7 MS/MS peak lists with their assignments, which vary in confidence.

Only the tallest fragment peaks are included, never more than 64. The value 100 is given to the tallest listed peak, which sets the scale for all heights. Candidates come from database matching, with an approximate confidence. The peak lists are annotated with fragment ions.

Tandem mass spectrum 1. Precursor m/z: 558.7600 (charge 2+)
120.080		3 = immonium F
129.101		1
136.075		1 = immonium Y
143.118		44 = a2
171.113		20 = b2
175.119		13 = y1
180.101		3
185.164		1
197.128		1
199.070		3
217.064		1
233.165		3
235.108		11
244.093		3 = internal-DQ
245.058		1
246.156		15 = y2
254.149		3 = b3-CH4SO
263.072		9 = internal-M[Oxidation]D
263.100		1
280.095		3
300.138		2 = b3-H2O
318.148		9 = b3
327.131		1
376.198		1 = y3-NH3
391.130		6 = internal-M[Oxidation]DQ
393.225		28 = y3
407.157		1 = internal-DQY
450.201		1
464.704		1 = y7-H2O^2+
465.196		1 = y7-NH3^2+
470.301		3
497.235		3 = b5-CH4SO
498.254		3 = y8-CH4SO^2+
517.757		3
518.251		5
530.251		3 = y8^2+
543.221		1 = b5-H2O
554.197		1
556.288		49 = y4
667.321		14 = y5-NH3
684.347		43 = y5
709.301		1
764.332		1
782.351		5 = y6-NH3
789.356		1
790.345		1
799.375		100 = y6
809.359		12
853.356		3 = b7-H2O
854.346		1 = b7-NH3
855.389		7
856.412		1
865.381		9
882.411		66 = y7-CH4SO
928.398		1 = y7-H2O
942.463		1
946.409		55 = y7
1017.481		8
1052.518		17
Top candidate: GLM[Oxidation]DQYFAR (confidence 99%)
Calculated monoisotopic mass: 1115.5070 Da
Error: -1.4 ppm

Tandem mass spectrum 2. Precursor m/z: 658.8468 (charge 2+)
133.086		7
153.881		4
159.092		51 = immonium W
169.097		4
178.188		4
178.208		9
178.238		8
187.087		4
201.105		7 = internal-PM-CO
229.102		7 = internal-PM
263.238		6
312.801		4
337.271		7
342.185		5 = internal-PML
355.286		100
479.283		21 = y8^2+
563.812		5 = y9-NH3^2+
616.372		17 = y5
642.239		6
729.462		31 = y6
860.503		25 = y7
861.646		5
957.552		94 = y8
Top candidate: [Acetyl]-MWPMLLNLTR (confidence 90%)
Calculated monoisotopic mass: 1315.6781 Da
Error: +0.7 ppm
From protein: BRCA2-interacting transcriptional repressor EMSY (LOC113493186, A0A7E5VEX5)
Location: 1-10
Taxon: Trichoplusia ni

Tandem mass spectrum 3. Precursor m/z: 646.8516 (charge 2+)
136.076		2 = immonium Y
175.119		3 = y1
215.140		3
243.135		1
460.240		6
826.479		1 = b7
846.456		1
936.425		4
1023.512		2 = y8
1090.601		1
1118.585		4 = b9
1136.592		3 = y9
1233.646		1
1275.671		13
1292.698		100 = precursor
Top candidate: RLTEVINYER (confidence 90%)
Calculated monoisotopic mass: 1291.6884 Da
Error: +0.2 ppm

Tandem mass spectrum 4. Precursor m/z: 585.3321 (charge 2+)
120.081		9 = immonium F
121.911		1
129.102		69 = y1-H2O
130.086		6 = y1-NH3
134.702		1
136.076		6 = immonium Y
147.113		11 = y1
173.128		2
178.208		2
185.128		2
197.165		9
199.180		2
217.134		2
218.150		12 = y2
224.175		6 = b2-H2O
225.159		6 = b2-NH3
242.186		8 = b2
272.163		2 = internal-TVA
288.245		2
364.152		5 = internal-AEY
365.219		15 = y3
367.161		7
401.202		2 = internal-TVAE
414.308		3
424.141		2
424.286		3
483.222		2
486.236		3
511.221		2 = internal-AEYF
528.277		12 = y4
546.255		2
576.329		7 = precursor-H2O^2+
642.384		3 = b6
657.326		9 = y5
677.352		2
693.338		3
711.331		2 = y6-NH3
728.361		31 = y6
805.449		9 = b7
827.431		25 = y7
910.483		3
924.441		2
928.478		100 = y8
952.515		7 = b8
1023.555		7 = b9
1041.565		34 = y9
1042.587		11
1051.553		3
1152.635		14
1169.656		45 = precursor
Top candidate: KLTVAEYFAK (confidence 99%)
Calculated monoisotopic mass: 1168.6492 Da
Error: +0.4 ppm
From protein: Protein argonaute-2-like (LOC113497680, A0A7E5VYF7)
Location: 541-550
Taxon: Trichoplusia ni

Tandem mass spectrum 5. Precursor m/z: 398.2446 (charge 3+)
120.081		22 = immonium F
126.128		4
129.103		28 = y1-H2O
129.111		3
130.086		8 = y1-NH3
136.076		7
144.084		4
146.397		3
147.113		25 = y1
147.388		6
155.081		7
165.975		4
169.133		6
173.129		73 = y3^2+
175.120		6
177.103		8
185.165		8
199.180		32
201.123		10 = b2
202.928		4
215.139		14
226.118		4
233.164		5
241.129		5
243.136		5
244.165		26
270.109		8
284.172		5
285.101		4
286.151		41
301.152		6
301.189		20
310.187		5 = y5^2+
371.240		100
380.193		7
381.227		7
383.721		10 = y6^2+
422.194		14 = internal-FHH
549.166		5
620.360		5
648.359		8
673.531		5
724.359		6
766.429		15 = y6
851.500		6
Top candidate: SLLIFHHVVK (confidence 95%)
Calculated monoisotopic mass: 1191.7128 Da
Error: -0.7 ppm
From protein: Importin-11 isoform X1 (LOC113503327, A0A7E5WLI0)
Location: 148-157
Taxon: Trichoplusia ni

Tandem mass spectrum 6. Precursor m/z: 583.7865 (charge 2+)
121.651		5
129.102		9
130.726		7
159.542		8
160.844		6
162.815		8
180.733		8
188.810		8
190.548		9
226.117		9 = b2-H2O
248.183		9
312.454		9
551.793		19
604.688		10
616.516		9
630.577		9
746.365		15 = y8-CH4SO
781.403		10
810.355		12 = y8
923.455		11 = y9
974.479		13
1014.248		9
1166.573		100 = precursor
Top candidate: KDIGAAMGTM[Oxidation]R (confidence 30%); KDIGAAM[Oxidation]GTMR (confidence 25%); something else (confidence 45%)
The fragments leave the site open.

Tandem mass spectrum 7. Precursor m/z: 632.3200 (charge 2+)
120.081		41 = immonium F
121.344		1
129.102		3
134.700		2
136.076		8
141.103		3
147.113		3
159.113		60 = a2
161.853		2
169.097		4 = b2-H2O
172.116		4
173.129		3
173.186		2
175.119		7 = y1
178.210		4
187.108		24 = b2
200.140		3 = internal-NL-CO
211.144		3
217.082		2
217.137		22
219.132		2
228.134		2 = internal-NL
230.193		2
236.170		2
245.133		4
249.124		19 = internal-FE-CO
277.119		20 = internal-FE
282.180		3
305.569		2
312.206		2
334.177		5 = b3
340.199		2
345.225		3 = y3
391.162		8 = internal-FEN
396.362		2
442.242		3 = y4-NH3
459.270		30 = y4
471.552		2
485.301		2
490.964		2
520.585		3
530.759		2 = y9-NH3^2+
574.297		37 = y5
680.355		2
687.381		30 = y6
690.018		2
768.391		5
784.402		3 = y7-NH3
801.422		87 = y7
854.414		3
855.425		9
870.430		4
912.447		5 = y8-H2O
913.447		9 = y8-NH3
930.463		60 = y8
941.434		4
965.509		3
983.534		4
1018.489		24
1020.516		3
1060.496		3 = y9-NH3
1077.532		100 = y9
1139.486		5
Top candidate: SVFENLDNGLR (confidence 99%)
Calculated monoisotopic mass: 1262.6255 Da
Error: -0.1 ppm
From protein: Ribosome biogenesis protein BMS1 homolog (LOC113500257, A0A7E5W8F9)
Location: 725-735
Taxon: Trichoplusia ni

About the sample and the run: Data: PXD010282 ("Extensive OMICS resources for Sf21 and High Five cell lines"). Species listed for the study: Spodoptera frugiperda and Trichoplusia ni. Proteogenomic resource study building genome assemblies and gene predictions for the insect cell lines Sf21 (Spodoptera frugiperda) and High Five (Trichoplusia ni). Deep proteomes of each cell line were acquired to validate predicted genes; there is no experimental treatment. The sample was digested using trypsin. Fragments with a clear isotope pattern were recalculated as singly charged ions.